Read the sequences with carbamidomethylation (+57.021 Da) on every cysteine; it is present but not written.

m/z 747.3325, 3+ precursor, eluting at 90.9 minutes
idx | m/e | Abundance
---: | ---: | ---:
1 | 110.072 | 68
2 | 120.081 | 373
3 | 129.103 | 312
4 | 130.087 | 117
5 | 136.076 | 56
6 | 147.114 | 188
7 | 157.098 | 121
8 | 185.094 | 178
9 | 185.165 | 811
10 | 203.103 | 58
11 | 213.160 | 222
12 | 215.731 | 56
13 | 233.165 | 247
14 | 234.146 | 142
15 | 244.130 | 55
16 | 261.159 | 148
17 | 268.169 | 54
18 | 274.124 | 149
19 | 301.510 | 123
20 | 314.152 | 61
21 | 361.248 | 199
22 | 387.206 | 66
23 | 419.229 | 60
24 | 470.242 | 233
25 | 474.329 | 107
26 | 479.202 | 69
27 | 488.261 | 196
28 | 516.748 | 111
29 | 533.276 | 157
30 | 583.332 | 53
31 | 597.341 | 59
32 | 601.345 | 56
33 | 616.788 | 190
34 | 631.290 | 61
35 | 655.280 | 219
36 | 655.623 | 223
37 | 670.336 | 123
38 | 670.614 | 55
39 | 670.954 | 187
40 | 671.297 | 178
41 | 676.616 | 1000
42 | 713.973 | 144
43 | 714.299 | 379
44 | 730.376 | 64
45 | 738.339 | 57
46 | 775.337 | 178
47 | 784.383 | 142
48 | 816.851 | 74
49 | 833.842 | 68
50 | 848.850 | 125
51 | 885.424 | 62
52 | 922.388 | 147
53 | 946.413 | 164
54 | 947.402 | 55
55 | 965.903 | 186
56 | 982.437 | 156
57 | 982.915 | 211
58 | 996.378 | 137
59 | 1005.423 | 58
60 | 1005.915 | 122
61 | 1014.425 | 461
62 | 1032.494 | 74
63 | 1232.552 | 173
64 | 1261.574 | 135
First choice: VIPSFM[+15.9949]CQGGDFTNHNGTGGK
ID confidence: near certain
Chemical formula: C94H142N28O32S2 | Monoisotopic mass: 2238.9786 Da | Explained intensity: 46% | Bonds covered: 14 of 20 | Order not fixed by the main ion series: V1-I2, C7-Q8, G9-D11, G17-T18
Peak annotations:
110.072 → imm H
120.081 → imm F
129.103 → y1-H2O
130.087 → y1-NH3
147.114 → y1
185.165 → a2
213.160 → b2
244.130 → y3-NH3
261.159 → y3
419.229 → y5
479.202 → internal PSFM[+15.9949]
516.748 → y10^2+
533.276 → y6
631.290 → y13^2+
670.336 → y7
775.337 → y15^2+
784.383 → y8
816.851 → y16-CH4SO^2+
848.850 → y16^2+
885.424 → y9
922.388 → y17^2+
965.903 → y18^2+
982.437 → y19-CH4SO^2+
1005.423 → y19-H2O^2+
1005.915 → y19-NH3^2+
1014.425 → y19^2+
1032.494 → y10
1261.574 → y13

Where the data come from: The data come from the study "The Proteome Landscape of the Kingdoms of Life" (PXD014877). The peptides result from digestion with trypsin. The instrument was Q Exactive, and the fragmentation method was HCD.